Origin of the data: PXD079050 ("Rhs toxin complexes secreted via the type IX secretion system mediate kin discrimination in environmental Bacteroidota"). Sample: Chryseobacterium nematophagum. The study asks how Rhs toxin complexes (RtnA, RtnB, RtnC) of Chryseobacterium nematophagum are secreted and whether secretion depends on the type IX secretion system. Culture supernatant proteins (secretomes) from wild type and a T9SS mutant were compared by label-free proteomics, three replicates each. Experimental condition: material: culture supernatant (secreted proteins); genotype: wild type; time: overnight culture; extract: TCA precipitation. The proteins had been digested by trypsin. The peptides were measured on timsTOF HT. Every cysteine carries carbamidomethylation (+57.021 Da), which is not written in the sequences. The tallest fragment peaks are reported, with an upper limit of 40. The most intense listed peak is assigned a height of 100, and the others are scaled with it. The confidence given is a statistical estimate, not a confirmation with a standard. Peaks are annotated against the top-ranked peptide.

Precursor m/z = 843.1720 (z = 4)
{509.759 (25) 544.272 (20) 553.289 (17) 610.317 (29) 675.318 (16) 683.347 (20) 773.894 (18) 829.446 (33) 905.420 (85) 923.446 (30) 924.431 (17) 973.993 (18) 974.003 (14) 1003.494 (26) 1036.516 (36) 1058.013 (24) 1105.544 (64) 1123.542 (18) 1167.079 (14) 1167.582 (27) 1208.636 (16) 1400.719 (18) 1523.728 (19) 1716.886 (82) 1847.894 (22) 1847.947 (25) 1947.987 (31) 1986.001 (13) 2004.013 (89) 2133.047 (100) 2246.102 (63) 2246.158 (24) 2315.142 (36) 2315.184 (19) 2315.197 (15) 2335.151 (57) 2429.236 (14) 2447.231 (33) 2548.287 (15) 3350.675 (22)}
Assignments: 2133.047 -> y19 | 2004.013 -> y18 | 905.420 -> b8-H2O | 1716.886 -> y15 | 1105.544 -> b10-H2O | 2315.142 -> y21-H2O | 1036.516 -> b9 | 829.446 -> y6 | 923.446 -> b8 | 610.317 -> b11-NH3++ | 1167.582 -> y21++ M+1 | 509.759 -> b9-H2O++ | 1058.013 -> y19-H2O++ | 2246.158 -> y20 | 683.347 -> b12++ | 1523.728 -> b14 | 973.993 -> y17++ | 1123.542 -> b10 | 773.894 -> y13++ | 553.289 -> y4 | 675.318 -> b6 | 2429.236 -> y22-NH3 | 1167.079 -> y21++ | 1986.001 -> y18-H2O
Match: FREAGNFTISLEGTEGLFSNGQAIYLYDKK picked at isotope +1
Confidence in the match: favoured
Measured neutral mass: 3368.659 Da (M+1 peak)